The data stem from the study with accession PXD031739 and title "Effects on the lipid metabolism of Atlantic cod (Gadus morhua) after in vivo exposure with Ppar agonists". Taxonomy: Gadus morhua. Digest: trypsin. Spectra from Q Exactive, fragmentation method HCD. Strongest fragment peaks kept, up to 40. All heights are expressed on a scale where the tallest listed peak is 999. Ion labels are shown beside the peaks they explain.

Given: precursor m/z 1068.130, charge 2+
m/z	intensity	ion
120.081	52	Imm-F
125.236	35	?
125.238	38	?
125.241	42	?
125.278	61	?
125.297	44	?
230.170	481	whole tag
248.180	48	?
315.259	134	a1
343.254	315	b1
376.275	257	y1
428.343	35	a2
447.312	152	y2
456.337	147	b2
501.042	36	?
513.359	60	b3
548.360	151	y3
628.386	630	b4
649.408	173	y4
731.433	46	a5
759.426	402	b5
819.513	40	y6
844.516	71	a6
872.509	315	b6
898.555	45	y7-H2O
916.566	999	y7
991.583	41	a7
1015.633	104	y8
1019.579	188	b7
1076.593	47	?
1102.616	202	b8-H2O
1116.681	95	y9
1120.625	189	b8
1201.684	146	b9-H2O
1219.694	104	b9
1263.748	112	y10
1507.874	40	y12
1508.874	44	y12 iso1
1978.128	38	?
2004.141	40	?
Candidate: [TMT6plex]-LLGDMIFTVPGITTAK[TMT6plex] (confidence 99%)
Theoretical neutral mass: 2134.2477 Da
Share of listed intensity explained: 93%
Cleavages seen: 14 of 15
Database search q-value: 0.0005
Species: Gadus morhua
Neutral mass: 2134.245 Da
Order taken from the database: G11-I12